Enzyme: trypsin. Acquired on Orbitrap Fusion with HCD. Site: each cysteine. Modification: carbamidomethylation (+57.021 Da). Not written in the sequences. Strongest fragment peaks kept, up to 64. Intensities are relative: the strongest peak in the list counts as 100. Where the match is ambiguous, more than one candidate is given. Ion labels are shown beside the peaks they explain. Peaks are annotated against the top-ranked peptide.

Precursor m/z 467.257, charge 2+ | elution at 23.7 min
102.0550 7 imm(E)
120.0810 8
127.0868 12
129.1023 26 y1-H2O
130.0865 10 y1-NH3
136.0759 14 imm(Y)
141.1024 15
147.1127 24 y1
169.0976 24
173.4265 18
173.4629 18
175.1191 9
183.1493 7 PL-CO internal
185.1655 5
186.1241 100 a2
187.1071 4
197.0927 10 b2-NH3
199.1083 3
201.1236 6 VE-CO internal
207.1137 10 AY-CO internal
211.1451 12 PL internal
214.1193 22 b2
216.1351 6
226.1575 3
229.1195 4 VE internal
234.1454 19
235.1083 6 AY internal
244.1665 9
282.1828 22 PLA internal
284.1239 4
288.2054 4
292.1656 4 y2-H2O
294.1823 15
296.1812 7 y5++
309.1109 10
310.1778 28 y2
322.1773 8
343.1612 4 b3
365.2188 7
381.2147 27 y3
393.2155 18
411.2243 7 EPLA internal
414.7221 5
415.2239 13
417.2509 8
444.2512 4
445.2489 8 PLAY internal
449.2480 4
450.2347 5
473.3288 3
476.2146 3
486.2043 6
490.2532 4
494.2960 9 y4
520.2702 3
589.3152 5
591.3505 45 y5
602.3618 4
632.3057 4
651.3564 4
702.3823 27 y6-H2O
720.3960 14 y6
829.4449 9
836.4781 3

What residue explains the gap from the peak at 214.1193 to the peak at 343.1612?
Taking the difference yields 129.0419, in agreement with glutamate (E), residue mass 129.0426.

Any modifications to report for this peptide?
None to report.

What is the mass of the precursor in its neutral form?
932.499 Da, calculated as (m/z − 1.00728) × 2.

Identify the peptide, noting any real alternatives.
- NVEPLAYK	confident

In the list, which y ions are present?
y1, y2, y3, y4, y5 and y6.

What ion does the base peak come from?
Identity of m/z 186.1241: a2 - the first 2 residues (NV), charge 1+, minus CO.